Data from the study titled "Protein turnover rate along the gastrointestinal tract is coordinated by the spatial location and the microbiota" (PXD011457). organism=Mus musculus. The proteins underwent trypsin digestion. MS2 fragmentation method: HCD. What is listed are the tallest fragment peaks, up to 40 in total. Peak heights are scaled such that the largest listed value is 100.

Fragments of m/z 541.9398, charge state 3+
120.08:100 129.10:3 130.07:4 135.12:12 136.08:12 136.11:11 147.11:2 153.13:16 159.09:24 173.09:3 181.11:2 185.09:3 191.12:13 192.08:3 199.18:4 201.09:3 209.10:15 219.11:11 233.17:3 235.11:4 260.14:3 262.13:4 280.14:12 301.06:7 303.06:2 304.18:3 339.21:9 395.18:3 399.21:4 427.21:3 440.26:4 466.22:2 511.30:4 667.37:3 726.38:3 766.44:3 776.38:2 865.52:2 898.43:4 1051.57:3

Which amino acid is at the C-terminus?
Lysine, K.

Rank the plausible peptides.
FAAHWLGDNTATWK(+6)
Estimated confidence: 99%
Could also be: none found

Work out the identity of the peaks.
153.13 [y1], 339.21 [y2], 440.26 [y3], 511.30 [y4], 219.11 [b2], 427.21 [b4], 726.38 [b6], 898.43 [b8], 135.12 [y1-H2O], 136.11 [y1-NH3], 191.12 [a2], 399.21 [a4], 173.09 [TA internal], 181.11 [AH-CO internal], 209.10 [AH internal], 280.14 [AAH internal], 395.18 [AHW internal], 466.22 [AAHW internal], 120.08 [Imm-F], 159.09 [Imm-W]

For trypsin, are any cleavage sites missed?
No site was missed.